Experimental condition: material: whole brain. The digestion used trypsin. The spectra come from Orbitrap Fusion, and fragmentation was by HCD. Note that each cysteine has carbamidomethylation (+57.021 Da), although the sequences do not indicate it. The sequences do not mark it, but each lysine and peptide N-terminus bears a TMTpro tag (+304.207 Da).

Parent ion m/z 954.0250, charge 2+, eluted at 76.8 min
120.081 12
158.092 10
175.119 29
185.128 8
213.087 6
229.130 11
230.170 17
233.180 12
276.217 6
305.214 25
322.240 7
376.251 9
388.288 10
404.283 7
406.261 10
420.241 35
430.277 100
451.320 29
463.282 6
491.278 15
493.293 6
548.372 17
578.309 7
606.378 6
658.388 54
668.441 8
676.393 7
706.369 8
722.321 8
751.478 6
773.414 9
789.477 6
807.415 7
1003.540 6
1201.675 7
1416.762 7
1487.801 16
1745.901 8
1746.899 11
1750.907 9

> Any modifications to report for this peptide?
No, none.

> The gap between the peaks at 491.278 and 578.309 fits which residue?
The residue matching the gap of 87.031 is serine (S), residue mass 87.032.

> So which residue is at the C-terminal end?
Arginine [R].

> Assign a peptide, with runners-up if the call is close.
DASQTTLLDLDALAR (confidence 99%)

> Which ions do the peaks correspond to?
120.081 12 n/a
158.092 10 y1-NH3
175.119 29 y1
185.128 8 int. AL
213.087 6 n/a
229.130 11 y2-NH3
230.170 17 n/a
233.180 12 n/a
276.217 6 n/a
305.214 25 whole tag
322.240 7 n/a
376.251 9 n/a
388.288 10 n/a
404.283 7 n/a
406.261 10 n/a
420.241 35 b1
430.277 100 y4
451.320 29 n/a
463.282 6 a2
491.278 15 b2
493.293 6 n/a
548.372 17 n/a
578.309 7 b3
606.378 6 n/a
658.388 54 y6
668.441 8 n/a
676.393 7 n/a
706.369 8 b4
722.321 8 n/a
751.478 6 n/a
773.414 9 y7
789.477 6 n/a
807.415 7 b5
1003.540 6 b7-H2O
1201.675 7 y11
1416.762 7 y13
1487.801 16 y14
1745.901 8 n/a
1746.899 11 n/a
1750.907 9 n/a

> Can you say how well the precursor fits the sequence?
Expected m/z 954.0239; deviation +1.2 ppm.

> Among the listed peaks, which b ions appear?
b1, b2, b3, b4 and b5.